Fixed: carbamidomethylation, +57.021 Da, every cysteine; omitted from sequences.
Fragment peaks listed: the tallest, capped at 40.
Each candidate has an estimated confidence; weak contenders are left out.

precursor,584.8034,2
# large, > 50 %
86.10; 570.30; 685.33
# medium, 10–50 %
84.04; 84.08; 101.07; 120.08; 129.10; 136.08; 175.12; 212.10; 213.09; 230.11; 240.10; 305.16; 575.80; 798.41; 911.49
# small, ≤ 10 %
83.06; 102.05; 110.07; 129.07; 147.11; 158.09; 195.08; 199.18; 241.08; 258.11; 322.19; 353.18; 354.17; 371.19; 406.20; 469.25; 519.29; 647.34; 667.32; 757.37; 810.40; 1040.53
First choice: QELLDTFFR, 99%
Modifications: none
Formula: C54H81N13O16
Calculated mass: 1167.5924 Da
Matched intensity: 77%
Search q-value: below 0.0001
Protein match: NAD(P)H oxidase (H2O2-forming) (MEDL_7909, A0A8S3QDP3)
Residues: 814-822
Protein's organism: Mytilus edulis
Observed mass: 1167.592 Da
Residues whose order the peaks leave open: none
Explained peaks: 86.10 is immonium L/I, 685.33 is y5, 570.30 is y4, 798.41 is y6, 911.49 is y7, 120.08 is immonium F, 575.80 is p-H2O(2+), 240.10 is b2-H2O, 175.12 is y1, 84.04 is immonium E-H2O, 101.07 is a1, 230.11 is a2, 305.16 is y2-NH3, 258.11 is b2, 354.17 is b3-NH3, 353.18 is b3-H2O, 469.25 is y3, 241.08 is b2-NH3, 322.19 is y2, 667.32 is y5-H2O, 158.09 is y1-NH3, 1040.53 is y8, 371.19 is b3, 102.05 is immonium E

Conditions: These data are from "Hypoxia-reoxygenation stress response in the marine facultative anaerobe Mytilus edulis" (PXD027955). Sample organism: Mytilus edulis. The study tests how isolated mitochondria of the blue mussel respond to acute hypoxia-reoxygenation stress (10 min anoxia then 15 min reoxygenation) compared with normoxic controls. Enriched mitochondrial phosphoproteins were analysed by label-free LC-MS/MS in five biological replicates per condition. Proteolysis: trypsin. Instrument | Q Exactive.